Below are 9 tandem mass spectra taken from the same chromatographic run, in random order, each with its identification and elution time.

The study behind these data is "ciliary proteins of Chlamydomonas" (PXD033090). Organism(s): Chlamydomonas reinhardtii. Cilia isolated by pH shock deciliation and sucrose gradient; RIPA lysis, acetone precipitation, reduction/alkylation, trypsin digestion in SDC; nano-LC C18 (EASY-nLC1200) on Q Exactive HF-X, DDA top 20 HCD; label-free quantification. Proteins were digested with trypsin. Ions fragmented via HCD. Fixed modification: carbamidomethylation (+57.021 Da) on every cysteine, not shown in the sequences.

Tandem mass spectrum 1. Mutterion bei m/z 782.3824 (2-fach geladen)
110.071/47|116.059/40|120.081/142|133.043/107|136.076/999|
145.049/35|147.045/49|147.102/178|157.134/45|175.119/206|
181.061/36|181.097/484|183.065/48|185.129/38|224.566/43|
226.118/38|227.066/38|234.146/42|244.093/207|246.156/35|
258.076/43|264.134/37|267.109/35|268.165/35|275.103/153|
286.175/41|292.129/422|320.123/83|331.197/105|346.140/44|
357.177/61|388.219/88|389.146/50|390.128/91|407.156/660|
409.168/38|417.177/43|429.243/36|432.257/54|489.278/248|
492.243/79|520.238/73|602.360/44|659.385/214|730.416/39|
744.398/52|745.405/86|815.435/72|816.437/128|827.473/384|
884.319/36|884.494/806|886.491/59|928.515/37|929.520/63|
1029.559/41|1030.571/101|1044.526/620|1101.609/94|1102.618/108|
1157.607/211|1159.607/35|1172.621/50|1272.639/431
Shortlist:
1. YQDLCGPAGLGGSLR - very high, 99%
Assignments: 133.043 (imm C(cam)); 136.076 (imm Y); 175.119 (y1); 226.118 (int(GPA)); 244.093 (int(QD)); 264.134 (a2); 275.103 (b2-NH3); 292.129 (b2); 357.177 (int(QDL)); 389.146 (b3-H2O); 390.128 (b3-NH3); 407.156 (b3); 432.257 (y4); 489.278 (y5); 492.243 (a4); 520.238 (b4); 602.360 (y6); 659.385 (y7); 730.416 (y8); 827.473 (y9); 884.494 (y10); 1044.526 (y11); 1157.607 (y12); 1272.639 (y13)
Probable second peptide in the scan: FGDAAATLAGQEAIAR, 2+, precursor 781.40. Ions: 246.156 (y2); 320.123 (b3); 744.398 (y7); 815.435 (y8); 928.515 (y9)
Elution time: 89.5 minutes

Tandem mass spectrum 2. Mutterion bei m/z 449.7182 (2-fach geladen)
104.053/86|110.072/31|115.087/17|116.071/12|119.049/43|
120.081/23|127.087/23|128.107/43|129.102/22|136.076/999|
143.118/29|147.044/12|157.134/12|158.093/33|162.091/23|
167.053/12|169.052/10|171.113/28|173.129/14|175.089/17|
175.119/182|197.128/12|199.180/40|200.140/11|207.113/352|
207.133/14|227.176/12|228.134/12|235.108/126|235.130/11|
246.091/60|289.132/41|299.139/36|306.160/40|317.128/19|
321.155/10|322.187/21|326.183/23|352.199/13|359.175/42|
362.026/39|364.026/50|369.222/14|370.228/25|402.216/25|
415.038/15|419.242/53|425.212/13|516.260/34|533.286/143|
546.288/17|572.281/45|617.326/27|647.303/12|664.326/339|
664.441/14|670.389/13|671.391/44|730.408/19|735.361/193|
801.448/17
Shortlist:
1. YAMNLMR - very high, 99%
Assignments: 104.053 (imm M); 136.076 (imm Y); 158.093 (y1-NH3); 175.119 (y1); 200.140 (int(NL-CO)); 207.113 (a2); 228.134 (int(NL)); 235.108 (b2); 246.091 (int(MN)); 289.132 (y2-NH3); 306.160 (y2); 317.128 (int(AMN)); 359.175 (int(MNL)); 402.216 (y3-NH3); 419.242 (y3); 516.260 (y4-NH3); 533.286 (y4); 647.303 (y5-NH3); 664.326 (y5); 735.361 (y6)
Elution time: 48.8 minutes

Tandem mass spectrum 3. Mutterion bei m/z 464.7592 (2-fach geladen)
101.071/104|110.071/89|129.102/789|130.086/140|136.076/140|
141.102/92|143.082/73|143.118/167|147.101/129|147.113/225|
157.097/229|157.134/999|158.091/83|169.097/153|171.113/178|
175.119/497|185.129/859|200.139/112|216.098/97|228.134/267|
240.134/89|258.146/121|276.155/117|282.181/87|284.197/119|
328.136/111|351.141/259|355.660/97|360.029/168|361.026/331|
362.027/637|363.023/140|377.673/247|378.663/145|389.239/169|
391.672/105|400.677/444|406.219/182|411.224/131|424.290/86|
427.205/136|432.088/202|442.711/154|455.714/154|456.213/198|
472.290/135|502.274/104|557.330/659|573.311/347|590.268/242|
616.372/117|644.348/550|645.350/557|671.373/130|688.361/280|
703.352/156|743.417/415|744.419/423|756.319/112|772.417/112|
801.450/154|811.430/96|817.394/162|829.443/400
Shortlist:
1. VGTNPALEK - very high, 99%
Assignments: 129.102 (a2); 130.086 (y1-NH3); 147.113 (y1); 157.097 (b2); 240.134 (b3-H2O); 258.146 (b3); 276.155 (y2); 282.181 (int(PAL)); 389.239 (y3); 406.219 (y8-H2O++); 411.224 (int(PALE)); 557.330 (y5); 671.373 (y6); 772.417 (y7); 811.430 (y8-H2O); 829.443 (y8)
Elution time: 9.6 minutes

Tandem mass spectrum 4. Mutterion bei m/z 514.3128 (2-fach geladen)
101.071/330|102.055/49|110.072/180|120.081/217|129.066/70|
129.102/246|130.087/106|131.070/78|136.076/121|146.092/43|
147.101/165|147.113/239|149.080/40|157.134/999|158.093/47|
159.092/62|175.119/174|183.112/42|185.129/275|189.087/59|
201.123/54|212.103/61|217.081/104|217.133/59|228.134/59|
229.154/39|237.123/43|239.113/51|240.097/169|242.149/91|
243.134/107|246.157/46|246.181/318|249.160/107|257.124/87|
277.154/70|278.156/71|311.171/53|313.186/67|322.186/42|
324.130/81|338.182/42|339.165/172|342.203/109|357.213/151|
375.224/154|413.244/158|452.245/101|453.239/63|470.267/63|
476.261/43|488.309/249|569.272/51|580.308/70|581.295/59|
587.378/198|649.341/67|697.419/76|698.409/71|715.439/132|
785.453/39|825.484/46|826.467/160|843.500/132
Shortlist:
1. ALQQVLEVK - very high, 99%
Assignments: 101.071 (imm Q); 102.055 (imm E); 129.102 (y1-H2O); 130.087 (y1-NH3); 147.113 (y1); 157.134 (a2); 185.129 (b2); 228.134 (int(QV)); 229.154 (y2-NH3); 242.149 (int(LQ)); 243.134 (int(LE)); 246.181 (y2); 257.124 (int(QQ)); 313.186 (b3); 342.203 (int(VLE)); 357.213 (y3-H2O); 375.224 (y3); 413.244 (y7-H2O++); 488.309 (y4); 587.378 (y5); 697.419 (y6-H2O); 698.409 (y6-NH3); 715.439 (y6); 825.484 (y7-H2O); 826.467 (y7-NH3); 843.500 (y7)
Elution time: 62.7 minutes

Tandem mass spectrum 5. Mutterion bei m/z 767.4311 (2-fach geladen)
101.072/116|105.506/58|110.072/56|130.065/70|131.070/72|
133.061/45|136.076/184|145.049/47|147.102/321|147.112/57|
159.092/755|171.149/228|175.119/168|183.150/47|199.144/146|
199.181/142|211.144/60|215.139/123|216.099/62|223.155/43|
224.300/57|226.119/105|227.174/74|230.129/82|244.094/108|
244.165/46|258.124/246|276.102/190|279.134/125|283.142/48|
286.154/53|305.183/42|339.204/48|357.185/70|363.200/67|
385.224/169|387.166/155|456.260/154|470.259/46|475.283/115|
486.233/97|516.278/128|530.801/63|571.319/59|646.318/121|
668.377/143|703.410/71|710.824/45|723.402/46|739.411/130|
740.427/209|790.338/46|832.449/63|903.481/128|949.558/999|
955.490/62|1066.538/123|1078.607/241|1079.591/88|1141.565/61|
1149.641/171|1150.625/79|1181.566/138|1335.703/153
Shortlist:
1. VVWAEPLAGTHVVR - very high, 99%
Assignments: 110.072 (imm H); 159.092 (imm W); 171.149 (a2); 175.119 (y1); 183.150 (int(PL-CO)); 199.144 (b2); 211.144 (int(PL)); 230.129 (int(WA-CO)); 258.124 (int(WA)); 286.154 (int(VW)); 339.204 (int(PLAG)); 385.224 (b3); 387.166 (int(WAE)); 456.260 (b4); 475.283 (y9++); 486.233 (int(VWAE)); 530.801 (y10-H2O++); 668.377 (y6); 739.411 (y7); 949.558 (y9); 1078.607 (y10); 1149.641 (y11); 1335.703 (y12)
Elution time: 99.4 minutes

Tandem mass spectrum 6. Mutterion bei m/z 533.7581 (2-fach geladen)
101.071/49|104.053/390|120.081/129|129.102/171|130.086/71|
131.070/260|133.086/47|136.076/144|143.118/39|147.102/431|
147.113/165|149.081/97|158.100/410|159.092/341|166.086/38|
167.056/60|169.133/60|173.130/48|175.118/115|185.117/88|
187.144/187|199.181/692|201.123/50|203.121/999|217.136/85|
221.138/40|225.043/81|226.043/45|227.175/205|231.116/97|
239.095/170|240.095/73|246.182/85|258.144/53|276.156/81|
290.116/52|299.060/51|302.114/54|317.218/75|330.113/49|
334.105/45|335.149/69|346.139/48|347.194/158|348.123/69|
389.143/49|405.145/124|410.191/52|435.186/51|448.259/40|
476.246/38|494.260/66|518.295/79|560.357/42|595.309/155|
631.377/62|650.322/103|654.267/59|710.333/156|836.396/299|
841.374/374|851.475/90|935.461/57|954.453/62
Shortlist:
1. MVWDSMAVK - very high, 99%
Assignments: 104.053 (imm M); 129.102 (y1-H2O); 130.086 (y1-NH3); 147.113 (y1); 159.092 (imm W); 203.121 (a2); 231.116 (b2); 246.182 (y2); 290.116 (int(SMA)); 317.218 (y3); 334.105 (int(DSM)); 389.143 (int(WDS)); 405.145 (int(DSMA)); 410.191 (y7-NH3++); 448.259 (y4); 650.322 (y6); 836.396 (y7); 935.461 (y8)
Elution time: 82.5 minutes

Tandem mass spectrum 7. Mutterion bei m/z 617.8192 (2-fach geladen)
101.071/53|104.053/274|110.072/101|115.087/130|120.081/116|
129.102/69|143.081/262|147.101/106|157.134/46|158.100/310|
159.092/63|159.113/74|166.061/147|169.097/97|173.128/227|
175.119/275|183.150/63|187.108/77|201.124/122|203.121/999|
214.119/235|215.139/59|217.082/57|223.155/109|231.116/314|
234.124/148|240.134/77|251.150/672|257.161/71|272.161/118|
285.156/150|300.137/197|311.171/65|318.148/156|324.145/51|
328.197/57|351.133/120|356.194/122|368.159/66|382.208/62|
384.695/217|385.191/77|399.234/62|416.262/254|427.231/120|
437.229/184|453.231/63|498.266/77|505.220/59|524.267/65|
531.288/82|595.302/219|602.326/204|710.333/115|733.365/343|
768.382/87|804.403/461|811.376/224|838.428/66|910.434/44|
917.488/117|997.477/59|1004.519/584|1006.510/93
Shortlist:
1. MVSLAMADQLR - very high, 99%
Assignments: 101.071 (imm Q); 104.053 (imm M); 159.113 (int(VS-CO)); 169.097 (int(VS-H2O)); 173.128 (int(SL-CO)); 175.119 (y1); 187.108 (int(VS)); 201.124 (int(SL)); 203.121 (a2); 231.116 (b2); 272.161 (int(SLA)); 300.137 (b3-H2O); 318.148 (b3); 399.234 (y3-NH3); 416.262 (y3); 531.288 (y4); 602.326 (y5); 733.365 (y6); 804.403 (y7); 917.488 (y8); 1004.519 (y9)
Elution time: 104.0 minutes

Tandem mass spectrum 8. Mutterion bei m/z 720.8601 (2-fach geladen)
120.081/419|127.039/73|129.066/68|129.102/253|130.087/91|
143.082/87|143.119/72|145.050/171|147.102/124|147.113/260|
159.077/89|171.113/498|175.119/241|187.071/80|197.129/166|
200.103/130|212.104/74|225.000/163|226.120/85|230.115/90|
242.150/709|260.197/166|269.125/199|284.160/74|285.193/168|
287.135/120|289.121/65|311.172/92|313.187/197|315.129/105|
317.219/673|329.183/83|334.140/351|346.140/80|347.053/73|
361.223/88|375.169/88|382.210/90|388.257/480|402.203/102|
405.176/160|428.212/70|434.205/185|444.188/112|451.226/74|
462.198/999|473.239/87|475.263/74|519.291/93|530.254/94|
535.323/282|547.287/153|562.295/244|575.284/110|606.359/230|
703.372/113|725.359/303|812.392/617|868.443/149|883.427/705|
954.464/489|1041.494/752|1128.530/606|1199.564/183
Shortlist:
1. IGAASSAASYSSAAAR - very high, 99%
Assignments: 129.066 (int(GA)); 143.082 (int(AA)); 143.119 (a2); 159.077 (int(AS)); 171.113 (b2); 175.119 (y1); 200.103 (int(GAA)); 212.104 (int(AAS-H2O)); 230.115 (int(AAS)); 242.150 (b3); 285.193 (a4); 287.135 (int(GAAS)); 313.187 (b4); 382.210 (b5-H2O); 475.263 (y5); 562.295 (y6); 725.359 (y7); 812.392 (y8); 883.427 (y9); 954.464 (y10); 1041.494 (y11); 1128.530 (y12); 1199.564 (y13)
Elution time: 25.1 minutes

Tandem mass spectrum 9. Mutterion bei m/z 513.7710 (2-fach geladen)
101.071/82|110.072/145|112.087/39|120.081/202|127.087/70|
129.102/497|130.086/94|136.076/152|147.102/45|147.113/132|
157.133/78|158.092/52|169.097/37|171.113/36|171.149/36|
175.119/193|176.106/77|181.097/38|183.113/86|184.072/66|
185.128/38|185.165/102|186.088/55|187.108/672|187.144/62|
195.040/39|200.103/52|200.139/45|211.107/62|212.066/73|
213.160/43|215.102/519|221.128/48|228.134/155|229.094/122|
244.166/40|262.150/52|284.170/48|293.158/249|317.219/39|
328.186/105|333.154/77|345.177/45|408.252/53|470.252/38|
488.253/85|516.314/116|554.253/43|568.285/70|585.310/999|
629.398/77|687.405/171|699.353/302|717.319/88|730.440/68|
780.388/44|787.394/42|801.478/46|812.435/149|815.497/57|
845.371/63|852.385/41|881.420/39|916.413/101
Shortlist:
1. DVLNPGQQR - very high, 99%
Assignments: 101.071 (imm Q); 112.087 (imm R-NH3); 158.092 (y1-NH3); 175.119 (y1); 185.165 (int(VL-CO)); 186.088 (int(GQ)); 187.108 (a2); 200.139 (int(LN-CO)); 213.160 (int(VL)); 215.102 (b2); 228.134 (int(LN)); 293.158 (y5++); 328.186 (b3); 488.253 (y4); 568.285 (y5-NH3); 585.310 (y5); 699.353 (y6); 812.435 (y7)
Elution time: 13.3 minutes